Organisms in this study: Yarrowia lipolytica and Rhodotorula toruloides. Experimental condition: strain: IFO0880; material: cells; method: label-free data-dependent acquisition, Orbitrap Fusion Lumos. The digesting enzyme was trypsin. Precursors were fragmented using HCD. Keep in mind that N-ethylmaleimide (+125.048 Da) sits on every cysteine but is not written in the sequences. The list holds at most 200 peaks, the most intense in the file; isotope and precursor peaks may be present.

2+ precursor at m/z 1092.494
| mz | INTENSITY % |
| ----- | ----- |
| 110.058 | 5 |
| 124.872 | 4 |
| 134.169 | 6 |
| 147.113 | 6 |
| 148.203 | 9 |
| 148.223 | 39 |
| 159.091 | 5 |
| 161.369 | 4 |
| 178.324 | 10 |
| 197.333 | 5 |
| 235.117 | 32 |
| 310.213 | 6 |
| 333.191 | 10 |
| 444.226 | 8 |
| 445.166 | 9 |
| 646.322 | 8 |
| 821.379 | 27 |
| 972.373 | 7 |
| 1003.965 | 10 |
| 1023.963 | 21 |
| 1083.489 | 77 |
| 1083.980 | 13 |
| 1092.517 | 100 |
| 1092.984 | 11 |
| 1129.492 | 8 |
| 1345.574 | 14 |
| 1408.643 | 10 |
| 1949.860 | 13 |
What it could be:
* HPCEALGPAQSFPFDEWK [fairly high, 90%]
Molecular formula: C101H138N24O29S
Monoisotopic mass: 2182.9782 Da
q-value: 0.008
Organism: Rhodotorula toruloides
Precursor neutral mass: 2182.973 Da
Order taken from the database: C3-L6, G7-Q10, S11-F12, P13-E16
Assignments:
* 147.113 = y1
* 333.191 = y2
* 821.379 = y6
* 1408.643 = y12
* 1949.860 = y16
* 1023.963 = y17^2
* 235.117 = b2
* 1129.492 = b10
* 444.226 = y3-H2O
* 445.166 = b3-H2O
* 1345.574 = b12-H2O
* 1083.489 = p-H2O^2
* 159.091 = immonium W